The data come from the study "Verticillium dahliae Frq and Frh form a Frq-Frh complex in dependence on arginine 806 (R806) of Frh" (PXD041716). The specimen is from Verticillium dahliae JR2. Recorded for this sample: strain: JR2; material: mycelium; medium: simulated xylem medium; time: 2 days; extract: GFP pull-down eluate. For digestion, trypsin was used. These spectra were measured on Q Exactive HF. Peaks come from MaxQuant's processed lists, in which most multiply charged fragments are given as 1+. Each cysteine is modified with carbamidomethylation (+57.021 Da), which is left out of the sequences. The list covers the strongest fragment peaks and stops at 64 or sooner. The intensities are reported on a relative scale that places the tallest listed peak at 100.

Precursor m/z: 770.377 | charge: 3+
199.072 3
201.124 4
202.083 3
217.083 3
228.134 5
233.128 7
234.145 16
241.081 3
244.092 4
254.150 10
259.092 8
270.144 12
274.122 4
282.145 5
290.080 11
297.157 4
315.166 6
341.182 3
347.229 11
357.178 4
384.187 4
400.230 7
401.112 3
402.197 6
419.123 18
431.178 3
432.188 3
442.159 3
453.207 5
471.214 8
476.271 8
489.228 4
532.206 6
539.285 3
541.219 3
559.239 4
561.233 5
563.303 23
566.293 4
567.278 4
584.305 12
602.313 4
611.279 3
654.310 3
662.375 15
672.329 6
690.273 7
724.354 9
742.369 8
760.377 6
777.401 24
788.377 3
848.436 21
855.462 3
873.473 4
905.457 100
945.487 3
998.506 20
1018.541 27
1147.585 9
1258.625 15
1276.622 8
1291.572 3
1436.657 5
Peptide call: SSINSISALCEELGADVSEISK
P(correct): 0.99
Elemental formula: C95H161N25O39S
Monoisotopic mass: 2308.1104 Da
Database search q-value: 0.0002
Specificity: one end was not made by the enzyme
Residues the ladder does not order: S1-N4, S7-A8, S21-K22
Assignments:
234.145  y2
347.229  y3
476.271  y4
563.303  y5
662.375  y6
777.401  y7
848.436  y8
905.457  y9
1018.541  y10
1147.585  y11
1276.622  y12
1436.657  y13
402.197  b4
489.228  b5
602.313  b6
760.377  b8
873.473  b9
1291.572  b12
1258.625  y12-H2O
270.144  b3-H2O
384.187  b4-H2O
471.214  b5-H2O
584.305  b6-H2O
672.329  b7-NH3
742.369  b8-H2O
855.462  b9-H2O
199.072  internal-SE-H2O
201.124  internal-SI
202.083  internal-NS
217.083  internal-SE
228.134  internal-IN
241.081  internal-EE-H2O
244.092  internal-GAD
259.092  internal-EE
274.122  internal-LC
290.080  internal-CE
297.157  internal-SIN-H2O
315.166  internal-SIN
357.178  internal-LGAD
401.112  internal-CEE-H2O
419.123  internal-CEE
431.178  internal-DVSE
432.188  internal-SALC
532.206  internal-LCEE